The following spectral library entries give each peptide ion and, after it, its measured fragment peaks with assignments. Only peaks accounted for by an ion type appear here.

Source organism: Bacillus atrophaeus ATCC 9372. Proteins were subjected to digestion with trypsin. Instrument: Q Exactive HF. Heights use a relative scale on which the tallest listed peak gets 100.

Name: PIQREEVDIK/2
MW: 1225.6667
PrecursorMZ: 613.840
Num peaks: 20
86.097 15 imm(L/I)
129.102 27 y1-H2O
130.086 17 y1-NH3
147.112 39 y1
183.149 8 a2
211.143 3 b2
242.185 7 y2-H2O
260.196 58 y2
375.222 5 y3
484.246 22 b8 2+
604.838 4 precursor-H2O 2+
605.326 2 precursor-NH3 2+
605.831 3 precursor-NH3 2+ isotope
624.339 3 b5
753.385 8 b6
852.443 5 b7
950.453 4 b8-NH3
967.480 100 b8
1016.531 3 y8
1080.570 11 b9
Estimated probability: 99%